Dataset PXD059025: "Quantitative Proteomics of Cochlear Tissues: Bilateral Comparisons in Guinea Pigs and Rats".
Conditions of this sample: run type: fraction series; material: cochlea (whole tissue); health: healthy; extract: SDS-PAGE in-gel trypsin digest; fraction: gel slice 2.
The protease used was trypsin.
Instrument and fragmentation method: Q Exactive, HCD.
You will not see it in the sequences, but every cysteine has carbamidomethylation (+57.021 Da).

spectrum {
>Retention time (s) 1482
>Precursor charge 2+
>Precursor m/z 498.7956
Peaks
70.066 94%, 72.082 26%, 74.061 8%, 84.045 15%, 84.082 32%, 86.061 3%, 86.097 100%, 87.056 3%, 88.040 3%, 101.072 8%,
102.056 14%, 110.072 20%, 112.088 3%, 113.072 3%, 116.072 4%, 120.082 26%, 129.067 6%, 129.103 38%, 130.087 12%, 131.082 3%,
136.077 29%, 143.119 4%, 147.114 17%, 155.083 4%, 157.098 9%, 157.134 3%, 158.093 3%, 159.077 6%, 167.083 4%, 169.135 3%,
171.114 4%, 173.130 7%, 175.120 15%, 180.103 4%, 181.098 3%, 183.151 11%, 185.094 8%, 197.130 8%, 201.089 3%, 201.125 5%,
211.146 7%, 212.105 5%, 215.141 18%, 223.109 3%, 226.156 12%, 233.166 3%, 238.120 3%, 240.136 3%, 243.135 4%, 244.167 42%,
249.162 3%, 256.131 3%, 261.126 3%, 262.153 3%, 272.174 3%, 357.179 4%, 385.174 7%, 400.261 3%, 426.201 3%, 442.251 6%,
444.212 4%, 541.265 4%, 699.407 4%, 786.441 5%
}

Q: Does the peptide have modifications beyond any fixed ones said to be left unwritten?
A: No reportable modification.

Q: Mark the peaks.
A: {"y1": 147.114, "y2": 244.167, "y4": 400.261, "y7": 699.407, "y8": 786.441, "y9²⁺": 442.251, "b2": 211.146, "y1-H2O": 129.103, "y1-NH3": 130.087, "y2-H2O": 226.156, "a2": 183.151, "int(SA-CO)": 131.082, "int(VG)": 157.098, "int(SA)": 159.077, "int(PS-H2O)": 167.083, "int(VP-CO)": 169.135, "int(PS)": 185.094, "int(VP)": 197.130, "int(AE)": 201.089, "int(PSA-H2O)": 238.120, "int(PSA)": 256.131, "int(AEVG)": 357.179, "int(PSAE)": 385.174, "int(PSAEVG)": 541.265, "imm(P)": 70.066, "imm(V)": 72.082, "imm(E-H2O)": 84.045, "imm(K-NH3)": 84.082, "imm(L/I)": 86.097, "imm(E)": 102.056}

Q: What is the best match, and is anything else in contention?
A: LPSAEVGVPK
Probability correct: 0.99

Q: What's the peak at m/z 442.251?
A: The signal at m/z 442.251 is annotated y9²⁺: the last 9 residues (PSAEVGVPK), charge 2+.